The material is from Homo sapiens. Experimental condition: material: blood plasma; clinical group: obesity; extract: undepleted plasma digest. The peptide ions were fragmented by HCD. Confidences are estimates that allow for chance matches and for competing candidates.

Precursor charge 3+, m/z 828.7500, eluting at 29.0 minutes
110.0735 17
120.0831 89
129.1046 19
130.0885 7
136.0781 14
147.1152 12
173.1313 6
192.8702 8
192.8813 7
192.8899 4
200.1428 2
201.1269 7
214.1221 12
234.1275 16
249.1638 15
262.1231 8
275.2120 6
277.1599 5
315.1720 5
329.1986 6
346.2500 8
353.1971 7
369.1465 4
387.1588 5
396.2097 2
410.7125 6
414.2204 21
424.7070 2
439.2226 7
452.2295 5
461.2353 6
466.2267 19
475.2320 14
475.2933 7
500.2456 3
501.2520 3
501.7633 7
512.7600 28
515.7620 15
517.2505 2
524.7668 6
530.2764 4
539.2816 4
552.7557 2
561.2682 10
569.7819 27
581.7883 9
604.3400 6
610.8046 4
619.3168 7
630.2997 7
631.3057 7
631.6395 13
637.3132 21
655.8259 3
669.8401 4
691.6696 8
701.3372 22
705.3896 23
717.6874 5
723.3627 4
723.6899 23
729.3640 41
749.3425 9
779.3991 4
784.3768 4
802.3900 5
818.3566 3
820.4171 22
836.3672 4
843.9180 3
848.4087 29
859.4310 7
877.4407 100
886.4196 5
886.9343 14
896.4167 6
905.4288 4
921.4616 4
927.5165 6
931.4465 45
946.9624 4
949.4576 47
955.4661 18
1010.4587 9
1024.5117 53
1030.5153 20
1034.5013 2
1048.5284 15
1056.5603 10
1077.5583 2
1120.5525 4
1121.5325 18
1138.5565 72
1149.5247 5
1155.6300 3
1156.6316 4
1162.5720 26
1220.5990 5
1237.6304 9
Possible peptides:
  (ac)-KKLYHSEAFTVNFGDTEEAKK, high
PTMs: acetylation on the N-terminus
Elemental formula: C112H170N28O36
Calculated mass: 2483.2333 Da
Backbone bonds with an ion: 16 of 20
From protein: Alpha-1-antitrypsin (SERPINA1, P01009)
Neutral mass: 2483.228 Da
Residues whose order the peaks leave open: K1-K2, S6-F9
Interpreted peaks: 110.0735: imm(H); 120.0831: imm(F); 129.1046: y1-H2O; 130.0885: y1-NH3; 136.0781: imm(Y); 147.1152: y1; 173.1313: int. TV-CO; 200.1428: int. AK; 201.1269: int. TV; 214.1221: int. VN; 234.1275: int. NF-CO; 249.1638: int. LY-CO; 262.1231: int. NF; 275.2120: y2; 277.1599: int. LY; 315.1720: int. TVN; 346.2500: y3; 353.1971: y6++; 410.7125: y7++; 414.2204: int. LYH; 439.2226: y8++; 475.2933: y4; 501.2520: int. LYHS; 512.7600: y9++; 561.2682: y10-NH3++; 569.7819: y10++; 604.3400: y5; 610.8046: y11-NH3++; 619.3168: y11++; 669.8401: y12++; 691.6696: y18+++; 705.3896: y6; 729.3640: y19+++; 820.4171: y7; 859.4310: y8-H2O; 877.4407: y8; 886.9343: y16++; 955.4661: y17++; 1024.5117: y9; 1120.5525: y10-H2O; 1121.5325: y10-NH3; 1138.5565: y10; 1220.5990: y11-NH3; 1237.6304: y11